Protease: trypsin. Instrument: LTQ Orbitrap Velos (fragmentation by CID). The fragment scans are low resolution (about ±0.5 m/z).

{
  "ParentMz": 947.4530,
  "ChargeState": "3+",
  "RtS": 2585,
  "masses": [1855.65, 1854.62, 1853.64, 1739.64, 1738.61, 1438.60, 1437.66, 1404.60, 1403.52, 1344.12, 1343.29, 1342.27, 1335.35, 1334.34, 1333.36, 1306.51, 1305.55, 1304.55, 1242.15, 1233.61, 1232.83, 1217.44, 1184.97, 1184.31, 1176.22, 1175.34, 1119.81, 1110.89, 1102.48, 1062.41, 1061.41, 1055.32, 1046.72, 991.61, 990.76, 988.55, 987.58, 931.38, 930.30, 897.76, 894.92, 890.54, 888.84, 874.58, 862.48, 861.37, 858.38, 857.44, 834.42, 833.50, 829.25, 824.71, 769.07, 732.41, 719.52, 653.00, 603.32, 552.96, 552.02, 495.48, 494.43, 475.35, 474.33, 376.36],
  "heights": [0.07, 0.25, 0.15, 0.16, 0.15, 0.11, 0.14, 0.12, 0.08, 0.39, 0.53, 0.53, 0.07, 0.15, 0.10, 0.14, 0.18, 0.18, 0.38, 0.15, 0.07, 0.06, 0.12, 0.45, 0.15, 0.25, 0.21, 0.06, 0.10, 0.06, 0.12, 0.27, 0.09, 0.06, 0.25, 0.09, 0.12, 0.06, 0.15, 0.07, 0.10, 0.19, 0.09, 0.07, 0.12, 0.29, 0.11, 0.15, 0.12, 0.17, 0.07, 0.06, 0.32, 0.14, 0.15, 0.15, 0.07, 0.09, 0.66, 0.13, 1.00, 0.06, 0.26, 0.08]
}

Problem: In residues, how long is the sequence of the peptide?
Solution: The peptide is 20 residues long.

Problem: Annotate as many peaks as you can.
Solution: 376.36 = y(1), 474.33 = b(2), 475.35 = b(2) iso1, 494.43 = y(6)^2+, 552.02 = y(7)^2+, 603.32 = b(3), 653.00 = b(9)^2+, 719.52 = y(10)^2+, 732.41 = b(4), 769.07 = y(11)^2+, 833.50 = y(12)^2+, 857.44 = y(5)-NH3, 858.38 = y(5)-NH3 iso1, 861.37 = b(5), 862.48 = b(5) iso1, 874.58 = y(5), 890.54 = y(13)^2+, 930.30 = b(6)-H2O, 931.38 = b(6)-H2O iso1, 987.58 = y(6), 988.55 = y(6) iso1, 990.76 = y(15)^2+, 1055.32 = y(16)^2+, 1061.41 = b(7), 1062.41 = b(7) iso1, 1102.48 = y(7), 1119.81 = y(17)^2+, 1175.34 = b(8) or y(18)-H2O^2+, 1184.31 = y(18)^2+, 1217.44 = y(8), 1304.55 = b(9), 1305.55 = b(9) iso1, 1403.52 = b(10), 1437.66 = y(10), 1438.60 = y(10) iso1, 1738.61 = b(13), 1739.64 = b(13) iso1, 1853.64 = b(14)

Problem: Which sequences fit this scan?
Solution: {"(+229.16)-EDEEESLNEVGYDDIGGC(+125.05)RK(+229.16)": "very high, 99%"}